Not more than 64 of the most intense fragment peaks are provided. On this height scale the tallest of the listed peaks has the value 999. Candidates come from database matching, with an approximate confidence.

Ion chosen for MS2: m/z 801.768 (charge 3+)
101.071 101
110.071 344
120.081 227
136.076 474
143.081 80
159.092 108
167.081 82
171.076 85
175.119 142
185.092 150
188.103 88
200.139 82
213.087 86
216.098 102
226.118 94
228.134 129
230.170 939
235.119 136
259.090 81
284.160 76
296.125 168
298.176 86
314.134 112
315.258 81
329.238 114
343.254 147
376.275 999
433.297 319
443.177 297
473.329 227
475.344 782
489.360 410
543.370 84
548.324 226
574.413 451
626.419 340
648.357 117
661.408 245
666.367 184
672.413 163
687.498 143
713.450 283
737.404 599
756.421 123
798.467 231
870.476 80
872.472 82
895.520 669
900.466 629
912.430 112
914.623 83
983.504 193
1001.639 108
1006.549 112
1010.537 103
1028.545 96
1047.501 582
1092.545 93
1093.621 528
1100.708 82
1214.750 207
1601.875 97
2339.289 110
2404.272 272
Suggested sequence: [TMT6plex]-YATTAYM[Oxidation]PSEEINLVVK[TMT6plex]
Assignment confidence: 99%
PTMs: a TMT 6/10/11-plex tag on the N-terminus, oxidation on M7 and a TMT 6/10/11-plex tag on K17; Theoretical neutral mass: 2402.2809 Da; Bond coverage: 9 of 16; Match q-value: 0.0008; Species: Homo sapiens; Neutral mass: 2402.282 Da; Residues whose order the peaks leave open: Y1-T4, P8-E11, I12-N13
Annotation:
y1: 376.275
intact tag: 230.170
y2: 475.344
b6: 900.466
b5: 737.404
b7: 1047.501
imm Y: 136.076
y3: 574.413
internal PSEE: 443.177
b7-CH4SO: 983.504
b4: 666.367
internal PSE-H2O: 296.125
y4: 687.498
b4-H2O: 648.357
internal PSE: 314.134
y6: 914.623
a6: 872.472

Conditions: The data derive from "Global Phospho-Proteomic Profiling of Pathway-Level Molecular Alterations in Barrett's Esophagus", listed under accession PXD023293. The analysed material came from Homo sapiens. Biopsies lysed in 8 M urea, homogenized, reduced/alkylated, trypsin digested, TMT-11plex labelled and pooled; offline reverse-phase fractionation (discovery cohort); TiO2 phosphopeptide enrichment; Easy nLC 1200 nanoflow LC on Q Exactive HF-X, HCD; MaxQuant search. Sample details: material: esophageal biopsy; multiplexed: Barrett's esophagus, paired adjacent normal and non-Barrett's control biopsies. The protein sample was treated with trypsin for digestion. Analysis was carried out on Q Exactive HF-X. The software merged each recognised isotope cluster into one peak at charge 1.